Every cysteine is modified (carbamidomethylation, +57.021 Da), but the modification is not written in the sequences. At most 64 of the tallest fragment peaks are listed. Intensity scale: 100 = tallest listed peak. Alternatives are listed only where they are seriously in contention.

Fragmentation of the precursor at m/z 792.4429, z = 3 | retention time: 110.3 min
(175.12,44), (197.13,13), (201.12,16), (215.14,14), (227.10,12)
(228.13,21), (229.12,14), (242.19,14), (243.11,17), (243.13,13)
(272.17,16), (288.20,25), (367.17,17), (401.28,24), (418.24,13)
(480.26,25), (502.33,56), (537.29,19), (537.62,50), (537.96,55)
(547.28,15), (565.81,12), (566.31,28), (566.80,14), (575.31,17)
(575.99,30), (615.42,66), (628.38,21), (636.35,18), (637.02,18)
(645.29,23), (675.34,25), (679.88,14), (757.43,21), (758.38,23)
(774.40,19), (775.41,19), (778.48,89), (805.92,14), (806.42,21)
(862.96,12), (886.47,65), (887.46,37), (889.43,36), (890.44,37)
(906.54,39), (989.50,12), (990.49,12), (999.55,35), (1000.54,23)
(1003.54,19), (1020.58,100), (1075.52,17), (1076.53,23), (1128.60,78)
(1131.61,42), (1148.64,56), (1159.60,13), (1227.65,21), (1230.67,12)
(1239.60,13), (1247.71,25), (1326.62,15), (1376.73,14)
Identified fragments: 175.12 y1, 197.13 LT-H2O internal, 201.12 TV internal, 215.14 LT internal, 228.13 VQ internal, 229.12 VE internal, 242.19 b2, 243.11 QN internal, 243.13 EI internal, 288.20 y2, 401.28 y3, 502.33 y4, 566.31 y9-NH3 2+, 615.42 y5, 645.29 PMSTVE internal, 757.43 b7, 778.48 y6, 886.47 b8, 906.54 y7, 999.55 b9, 1020.58 y8, 1128.60 b10, 1131.61 y9-NH3, 1148.64 y9, 1247.71 y10
Sequence: KLPMSTVEIEVQNQYLTIIR (0.90)
Elemental formula: C106H179N27O32S
Cleavages seen: 14 of 19
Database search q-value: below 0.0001
Organism: Bacillus atrophaeus
Measured neutral mass: 2374.307 Da
Order taken from the database: K1-L2, P3-V7

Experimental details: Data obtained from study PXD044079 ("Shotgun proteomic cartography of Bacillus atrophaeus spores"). Sample: Bacillus atrophaeus ATCC 9372. Sample details: strain: ATCC 9372; material: spores; extract: SDS-PAGE single band, trypsin digest. Proteins were digested with trypsin. The instrument was Q Exactive HF.